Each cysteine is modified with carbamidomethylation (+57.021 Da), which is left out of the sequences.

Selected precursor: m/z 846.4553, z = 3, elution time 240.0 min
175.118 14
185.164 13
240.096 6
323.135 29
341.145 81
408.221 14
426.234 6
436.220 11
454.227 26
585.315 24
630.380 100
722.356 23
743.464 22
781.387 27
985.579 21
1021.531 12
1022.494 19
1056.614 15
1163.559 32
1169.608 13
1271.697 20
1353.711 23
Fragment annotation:
* 630.380 = y6+
* 743.464 = y7+ +L
* 985.579 = y9+ +NQ
* 1056.614 = y10+ +A
* 1271.697 = y12+ +SQ
* 240.096 = b2+ +(-17.03)-QQ
* 341.145 = b3+ +T
* 454.227 = b4+ +L
* 781.387 = b7+ +QQA
* 1353.711 = b13+
* 323.135 = b3-H2O+
* 436.220 = b4-H2O+
* 1022.494 = b10-H2O+
* 426.234 = a4+
Proposed sequence: (-17.03)-QQTLQQASTAILSQANQLPSSVLK
P(correct): 0.90
PTMs: cyclisation to pyroglutamate on the N-terminus; Monoisotopic mass: 2536.3497 Da; Precursor error: -2.2 ppm; Matched intensity: 74%; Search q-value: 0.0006; Protein match: Flagellin (fliC, Q88ES5); Residues: 661-684; Species: Pseudomonas putida; Order not shown by the fragments: Q1-Q2, Q5-A7, S8-L12, N16-Q17, P19-K24

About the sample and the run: Biological source: Pseudomonas putida KT2440. Cells grown in M9 glucose + casamino acids to mid-log (OD580 ~1.0); whole-cell proteome trypsin digested; label-free LC-MS/MS on Agilent 1200 nanoLC with LTQ Orbitrap XL; MaxQuant/Perseus quantification. Sample conditions: strain: PaW85 (KT2440 isogenic); material: whole cells; genotype: rluA deletion; medium: M9 glucose + casamino acids; time: mid-log phase. Proteolytic enzyme: trypsin. The mass spectrometer used for acquisition was LTQ Orbitrap XL.